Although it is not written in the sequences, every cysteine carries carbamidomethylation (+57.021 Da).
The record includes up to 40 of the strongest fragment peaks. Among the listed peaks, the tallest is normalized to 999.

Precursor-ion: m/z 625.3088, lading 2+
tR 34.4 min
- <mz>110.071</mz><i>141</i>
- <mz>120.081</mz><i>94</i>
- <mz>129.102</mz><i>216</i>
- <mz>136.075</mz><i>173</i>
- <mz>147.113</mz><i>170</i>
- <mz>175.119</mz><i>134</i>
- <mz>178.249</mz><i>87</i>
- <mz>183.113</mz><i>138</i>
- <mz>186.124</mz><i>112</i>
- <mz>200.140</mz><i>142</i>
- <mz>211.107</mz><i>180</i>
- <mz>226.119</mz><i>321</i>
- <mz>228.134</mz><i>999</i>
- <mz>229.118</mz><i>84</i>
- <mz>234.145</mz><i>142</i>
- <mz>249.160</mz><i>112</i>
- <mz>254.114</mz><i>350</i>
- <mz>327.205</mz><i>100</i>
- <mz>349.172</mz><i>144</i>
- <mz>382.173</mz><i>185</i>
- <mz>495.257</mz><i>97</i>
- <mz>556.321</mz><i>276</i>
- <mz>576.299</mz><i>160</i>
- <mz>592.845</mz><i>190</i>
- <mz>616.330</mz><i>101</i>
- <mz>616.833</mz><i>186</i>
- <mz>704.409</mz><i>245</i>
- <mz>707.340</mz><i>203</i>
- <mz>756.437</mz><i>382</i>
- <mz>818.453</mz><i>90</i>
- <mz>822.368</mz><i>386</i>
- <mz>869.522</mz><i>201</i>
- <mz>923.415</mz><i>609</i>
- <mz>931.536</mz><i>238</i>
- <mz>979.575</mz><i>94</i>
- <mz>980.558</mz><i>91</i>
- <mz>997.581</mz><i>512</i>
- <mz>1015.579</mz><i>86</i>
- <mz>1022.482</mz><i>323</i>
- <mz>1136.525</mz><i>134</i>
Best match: LNVTDMNLDSK
ID confidence: 99%
Alternative assignments: n/a
Modifications: none; Calculated monoisotopic mass: 1248.6020 Da; Intensity explained: 46%; Cleavages seen: 9 of 10; Species: Prevotella intermedia; Observed mass: 1248.603 Da
Identified fragments:
- b2, 228.134
- y8, 923.415
- y7, 822.368
- y9, 1022.482
- y1-H2O, 129.102
- y6, 707.340
- b2-NH3, 211.107
- y1, 147.113
- y5, 576.299
- y3, 349.172
- a2, 200.140
- y2, 234.145
- y10, 1136.525
- b3, 327.205
- internal-LD, 229.118

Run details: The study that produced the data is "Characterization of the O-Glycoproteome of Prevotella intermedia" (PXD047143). The sample was taken from Prevotella intermedia ATCC 25611 = DSM 20706. Sample conditions: strain: ATCC 25611. Enzymatic digestion was performed using trypsin. Mass spectrometer used: Orbitrap Fusion Lumos.